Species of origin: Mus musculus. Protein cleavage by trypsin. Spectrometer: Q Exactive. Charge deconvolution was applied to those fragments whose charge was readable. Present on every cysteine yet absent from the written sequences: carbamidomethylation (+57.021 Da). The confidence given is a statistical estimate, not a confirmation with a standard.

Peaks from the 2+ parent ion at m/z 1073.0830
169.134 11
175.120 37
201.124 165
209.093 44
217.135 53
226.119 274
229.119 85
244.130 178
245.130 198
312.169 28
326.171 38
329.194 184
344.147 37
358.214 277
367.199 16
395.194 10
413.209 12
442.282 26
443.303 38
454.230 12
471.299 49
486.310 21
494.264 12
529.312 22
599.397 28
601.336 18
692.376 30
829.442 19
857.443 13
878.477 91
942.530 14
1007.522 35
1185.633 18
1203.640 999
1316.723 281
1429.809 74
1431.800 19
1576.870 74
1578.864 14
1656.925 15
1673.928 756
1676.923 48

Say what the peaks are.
{"y1 +R": 175.120, "y3 +PG": 329.194, "y4 +I": 442.282, "y5 +S": 529.312, "y6 +Y": 692.376, "y8 +SV": 878.477, "y9 +E": 1007.522, "y11 +PV": 1203.640, "y12 +L": 1316.723, "y13 +L": 1429.809, "y14 +F": 1576.870, "y15 +P": 1673.928, "b2 +DL": 229.119, "b3 +D": 344.147, "b7": 829.442, "b8 +L": 942.530, "y3-NH3": 312.169, "y11-H2O": 1185.633, "y15-NH3": 1656.925, "b4-H2O": 454.230, "a2": 201.124, "internal PF-CO": 217.135, "internal DK": 244.130, "internal PF": 245.130, "internal PVE": 326.171, "internal PFL": 358.214, "internal PFLL": 471.299, "internal KPFL": 486.310}

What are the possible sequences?
DLDKPFLLPVESVYSIPGR
Assignment confidence: near certain
Other candidates: nothing close

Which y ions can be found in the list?
y1, y3, y4, y5, y6, y8, y9, y11, y12, y13, y14 and y15.

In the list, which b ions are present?
b2, b3, b7 and b8.